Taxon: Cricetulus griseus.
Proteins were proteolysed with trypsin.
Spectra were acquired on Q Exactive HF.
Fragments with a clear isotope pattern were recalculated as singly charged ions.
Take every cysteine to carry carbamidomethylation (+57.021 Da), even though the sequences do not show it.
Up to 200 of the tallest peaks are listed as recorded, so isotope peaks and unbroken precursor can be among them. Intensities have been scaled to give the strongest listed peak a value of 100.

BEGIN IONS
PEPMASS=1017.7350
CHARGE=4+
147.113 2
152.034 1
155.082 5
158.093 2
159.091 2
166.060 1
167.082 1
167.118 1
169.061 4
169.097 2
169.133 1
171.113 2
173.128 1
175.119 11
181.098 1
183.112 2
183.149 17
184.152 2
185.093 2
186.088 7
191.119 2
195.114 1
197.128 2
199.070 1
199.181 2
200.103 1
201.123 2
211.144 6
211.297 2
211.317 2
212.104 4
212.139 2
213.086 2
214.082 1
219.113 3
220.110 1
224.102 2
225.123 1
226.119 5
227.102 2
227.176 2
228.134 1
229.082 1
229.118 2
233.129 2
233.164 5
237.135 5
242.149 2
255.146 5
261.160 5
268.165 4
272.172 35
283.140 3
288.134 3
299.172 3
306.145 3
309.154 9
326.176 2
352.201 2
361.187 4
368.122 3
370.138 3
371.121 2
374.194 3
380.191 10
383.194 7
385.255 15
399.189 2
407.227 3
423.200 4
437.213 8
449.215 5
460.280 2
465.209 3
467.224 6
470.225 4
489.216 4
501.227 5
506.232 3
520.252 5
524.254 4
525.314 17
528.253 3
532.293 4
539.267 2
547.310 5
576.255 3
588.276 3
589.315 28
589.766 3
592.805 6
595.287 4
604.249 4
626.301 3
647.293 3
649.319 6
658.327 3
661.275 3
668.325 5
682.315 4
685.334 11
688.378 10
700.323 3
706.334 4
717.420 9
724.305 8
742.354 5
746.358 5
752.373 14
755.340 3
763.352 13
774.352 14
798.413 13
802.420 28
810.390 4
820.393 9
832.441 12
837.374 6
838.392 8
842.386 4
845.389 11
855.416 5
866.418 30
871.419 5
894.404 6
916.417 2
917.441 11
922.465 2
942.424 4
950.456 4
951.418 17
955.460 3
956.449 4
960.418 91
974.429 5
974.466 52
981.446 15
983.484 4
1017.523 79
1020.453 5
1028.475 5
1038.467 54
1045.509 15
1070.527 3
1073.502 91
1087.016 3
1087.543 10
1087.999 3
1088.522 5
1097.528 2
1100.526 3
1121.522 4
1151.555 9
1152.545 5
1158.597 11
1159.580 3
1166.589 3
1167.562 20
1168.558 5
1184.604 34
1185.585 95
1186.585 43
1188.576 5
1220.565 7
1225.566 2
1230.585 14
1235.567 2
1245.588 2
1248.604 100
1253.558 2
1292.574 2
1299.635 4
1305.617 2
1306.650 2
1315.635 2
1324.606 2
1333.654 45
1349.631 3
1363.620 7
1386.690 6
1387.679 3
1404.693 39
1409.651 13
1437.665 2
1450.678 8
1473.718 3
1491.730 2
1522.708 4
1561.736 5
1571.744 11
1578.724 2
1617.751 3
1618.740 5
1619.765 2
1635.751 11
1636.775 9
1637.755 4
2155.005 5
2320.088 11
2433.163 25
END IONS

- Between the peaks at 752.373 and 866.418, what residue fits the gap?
  The spacing of 114.045 matches asparagine (N), whose residue mass is 114.043.

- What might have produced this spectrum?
  VHHDDGLADLLFASSGPPNASAFIGQSDPLGDNYGM(ox)LPR, secure, 99%

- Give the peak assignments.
  1248.604 (y11), 960.418 (b9), 1073.502 (b10), 1038.467 (y9), 974.466 (y9-CH4SO), 1333.654 (b12), 1404.693 (b13), 272.172 (y2), 1184.604 (y11-CH4SO), 866.418 (y7), 589.315 (y5), 802.420 (y7-CH4SO), 2433.163 (b24), 183.149 (int(PL-CO)), 525.314 (y5-CH4SO), 1045.509 (a10), 981.446 (y8), 385.255 (y3), 774.352 (b7), 752.373 (y6), 1230.585 (y11-H2O), 845.389 (b8), 2320.088 (b23), 917.441 (y8-CH4SO), 175.119 (y1), 1571.744 (y15-CH4SO), 1087.543 (y10-CH4SO), 688.378 (y6-CH4SO), 380.191 (int(PPNA)), 309.154 (int(PPN)), 1151.555 (y10), 1450.678 (y13), 186.088 (int(NA)), 383.194 (int(DPLG)), 1363.620 (y12), 211.144 (int(PL)), 467.224 (int(PPNAS)), 1386.690 (b13-H2O), 746.358 (b14^2), 237.135 (b2), 233.164 (int(LF-CO)), 2155.005 (b22-H2O), 255.146 (y2-NH3), 155.082 (int(GP)), 261.160 (int(LF)), 1020.453 (y9-H2O), 1618.740 (b16-H2O isotope), 1152.545 (y10 isotope), 268.165 (int(PLG)), 423.200 (b8^2), 1299.635 (y12-CH4SO), 604.249 (b5), 489.216 (b4), 532.293 (y4), 682.315 (y12^2), 212.104 (int(PN)), 283.140 (int(PNA)), 1617.751 (b16-H2O), 658.327 (b12-H2O^2), 374.194 (b3), 219.113 (int(FA)), 661.275 (b6), 306.145 (int(FAS)), 1387.679 (b13-H2O isotope), 299.172 (int(IGQ)), 288.134 (int(FAS-H2O)), 368.122 (int(HDD)), 1087.016 (b22^2), 528.253 (b10-H2O^2), 588.276 (int(PNASAF)), 576.255 (a5), 1473.718 (b14-H2O), 242.149 (int(GLA)), 201.123 (int(DL-CO)), 1315.635 (b12-H2O), 326.176 (int(DPL)), 171.113 (int(GL)), 1491.730 (b14), 1619.765 (b16-H2O 2nd isotope), 229.118 (int(DL)), 199.181 (int(LL-CO)), 184.152 (int(PL-CO) isotope), 185.093 (int(DP-CO)), 213.086 (int(DP)), 227.176 (int(LL)), 158.093 (y1-NH3), 191.119 (int(FA-CO)), 167.118 (int(PP-CO)), 195.114 (int(PP))